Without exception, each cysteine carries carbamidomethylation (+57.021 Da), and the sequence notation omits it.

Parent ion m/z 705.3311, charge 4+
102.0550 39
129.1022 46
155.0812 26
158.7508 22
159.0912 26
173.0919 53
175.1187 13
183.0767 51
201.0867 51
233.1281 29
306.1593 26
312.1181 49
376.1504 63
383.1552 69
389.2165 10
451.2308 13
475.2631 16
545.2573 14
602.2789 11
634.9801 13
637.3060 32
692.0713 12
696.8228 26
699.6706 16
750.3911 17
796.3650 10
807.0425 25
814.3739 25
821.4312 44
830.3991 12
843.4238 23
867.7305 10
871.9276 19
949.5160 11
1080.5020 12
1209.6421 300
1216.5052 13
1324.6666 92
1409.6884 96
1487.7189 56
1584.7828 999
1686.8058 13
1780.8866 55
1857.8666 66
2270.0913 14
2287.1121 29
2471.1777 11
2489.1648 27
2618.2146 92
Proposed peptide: EAEAMKATEDGTPYDPYKALWFER
Conf.: almost certain, 99%
Molecular formula: C127H184N30O41S; Calculated mass: 2817.2956 Da; Precursor mass error: -0.1 ppm; Matched intensity: 83%; Backbone bonds with an ion: 16 of 23; Protein: Oxysterol-binding protein 1 (OSBP, P22059); Location: 751-774; Precursor neutral mass: 2817.295 Da; Residues whose order the peaks leave open: E1-A2, A4-M5, K6-E9, P16-Y17, F22-E23
Peak identities: y1+ at 175.1187, y3+ at 451.2308, y4+ at 637.3060, y5+ at 750.3911, y6+ at 821.4312, y7+ at 949.5160, y7++ at 475.2631, y9+ at 1209.6421, y10+ at 1324.6666, y11+ at 1487.7189, y12+ at 1584.7828, y13++ at 843.4238, y14++ at 871.9276, y15+ at 1857.8666, y19+ at 2287.1121, y21+ at 2489.1648, y21+++ at 830.3991, y22+ at 2618.2146, b2+ at 201.0867, y19-NH3+ at 2270.0913, y21-H2O+ at 2471.1777, b2-H2O+ at 183.0767, b3-H2O+ at 312.1181, b4-H2O+ at 383.1552, b8-H2O+ at 814.3739, b12-H2O+ at 1216.5052, a1+ at 102.0550, a2+ at 173.0919, internal PYD at 376.1504, internal PYK at 389.2165, W immonium at 159.0912

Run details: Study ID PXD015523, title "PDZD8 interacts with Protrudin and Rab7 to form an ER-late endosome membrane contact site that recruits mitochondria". Sample organism: Homo sapiens. Sample conditions: strain: HCT116; material: cells; treatment: DSP crosslinking; extract: immunoprecipitation, on-bead tryptic digest. The digest was prepared with trypsin. Source instrument: Q Exactive Plus. These are deconvoluted peaks, so an ion of higher charge, the precursor included, can appear at its 1+ m/z.